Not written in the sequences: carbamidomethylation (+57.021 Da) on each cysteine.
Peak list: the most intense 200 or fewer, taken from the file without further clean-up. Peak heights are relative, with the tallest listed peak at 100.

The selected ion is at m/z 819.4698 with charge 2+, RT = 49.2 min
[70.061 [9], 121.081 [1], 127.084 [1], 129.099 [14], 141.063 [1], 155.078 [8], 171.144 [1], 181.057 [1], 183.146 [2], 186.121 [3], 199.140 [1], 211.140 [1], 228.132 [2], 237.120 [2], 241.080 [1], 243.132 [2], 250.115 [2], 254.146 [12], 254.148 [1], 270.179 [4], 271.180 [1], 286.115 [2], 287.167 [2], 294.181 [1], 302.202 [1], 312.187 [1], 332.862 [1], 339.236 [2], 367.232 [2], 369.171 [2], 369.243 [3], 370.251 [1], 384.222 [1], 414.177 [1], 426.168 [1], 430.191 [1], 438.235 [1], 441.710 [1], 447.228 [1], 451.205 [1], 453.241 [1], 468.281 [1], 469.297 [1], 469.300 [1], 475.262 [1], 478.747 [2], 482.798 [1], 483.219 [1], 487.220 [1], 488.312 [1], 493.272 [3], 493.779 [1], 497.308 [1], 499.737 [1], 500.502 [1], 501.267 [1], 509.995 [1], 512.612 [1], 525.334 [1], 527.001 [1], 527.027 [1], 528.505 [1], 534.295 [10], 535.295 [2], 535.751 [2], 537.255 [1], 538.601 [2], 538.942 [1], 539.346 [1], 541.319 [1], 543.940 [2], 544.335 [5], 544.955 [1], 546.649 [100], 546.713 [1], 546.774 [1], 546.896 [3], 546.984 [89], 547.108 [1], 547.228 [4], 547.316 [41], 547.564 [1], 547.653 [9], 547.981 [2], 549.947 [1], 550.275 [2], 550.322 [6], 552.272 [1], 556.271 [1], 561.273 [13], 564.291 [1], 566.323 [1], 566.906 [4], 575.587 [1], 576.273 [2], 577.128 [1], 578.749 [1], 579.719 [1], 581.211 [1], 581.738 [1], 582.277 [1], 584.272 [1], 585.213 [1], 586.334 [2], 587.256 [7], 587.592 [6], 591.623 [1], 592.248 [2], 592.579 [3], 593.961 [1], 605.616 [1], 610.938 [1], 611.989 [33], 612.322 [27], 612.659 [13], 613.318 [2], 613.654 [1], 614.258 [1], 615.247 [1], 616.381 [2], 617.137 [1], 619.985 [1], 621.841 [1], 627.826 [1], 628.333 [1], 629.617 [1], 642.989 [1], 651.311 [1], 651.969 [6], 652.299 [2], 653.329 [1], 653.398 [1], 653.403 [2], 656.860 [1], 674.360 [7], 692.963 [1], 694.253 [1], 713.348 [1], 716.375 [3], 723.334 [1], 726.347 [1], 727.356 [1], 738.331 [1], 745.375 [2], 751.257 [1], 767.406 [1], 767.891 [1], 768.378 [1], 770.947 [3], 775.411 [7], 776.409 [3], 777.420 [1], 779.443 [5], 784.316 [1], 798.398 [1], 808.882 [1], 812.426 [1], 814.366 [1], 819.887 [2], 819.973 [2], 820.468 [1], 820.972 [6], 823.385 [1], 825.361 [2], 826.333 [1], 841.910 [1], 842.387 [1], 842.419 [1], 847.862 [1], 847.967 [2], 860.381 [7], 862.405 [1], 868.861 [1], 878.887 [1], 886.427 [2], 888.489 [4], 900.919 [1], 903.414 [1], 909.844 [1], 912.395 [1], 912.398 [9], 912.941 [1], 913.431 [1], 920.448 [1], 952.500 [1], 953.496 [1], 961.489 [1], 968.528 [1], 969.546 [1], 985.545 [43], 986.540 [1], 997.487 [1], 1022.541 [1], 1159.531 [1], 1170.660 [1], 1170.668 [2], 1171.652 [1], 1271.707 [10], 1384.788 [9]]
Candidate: PGVITGKPLTLGGSQGR, secure
Modifications: none
Elemental formula: C71H124N22O22
Theoretical neutral mass: 1636.9261 Da
Matched intensity: 17%
Backbone bonds with an ion: 10 of 16
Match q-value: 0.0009
From protein: Glutamate dehydrogenase (CPM_1207, A0A1N5V2F4)
Organism: Cuniculiplasma divulgatum
Residues whose order the peaks leave open: G2-V3, G6-K7, S14-R17
Peak assignments:
m/z 447.228: y4+
m/z 561.273: y6+ +GG
m/z 674.360: y7+ +L
m/z 775.411: y8+ +T
m/z 888.489: y9+ +L
m/z 985.545: y10+ +P
m/z 493.272: y10++
m/z 1170.668: y12+ +GK
m/z 1271.707: y13+ +T
m/z 1384.788: y14+ +I
m/z 770.947: y16++ +GV
m/z 254.146: b3+ +PGV
m/z 367.232: b4+ +I
m/z 468.281: b5+ +T
m/z 653.403: b7+ +GK
m/z 482.798: b10++ +PLT
m/z 539.346: b11++ +L
m/z 487.220: y5-NH3+
m/z 968.528: y10-NH3+
m/z 776.409: y8+ 13C
m/z 986.540: y10+ 13C

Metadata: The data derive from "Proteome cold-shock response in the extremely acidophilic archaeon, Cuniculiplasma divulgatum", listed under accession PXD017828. Sample source (organism): Cuniculiplasma divulgatum. The sample: strain: S5 (JCM 30642T); material: cells; medium: modified DSMZ medium 88. Protease: trypsin.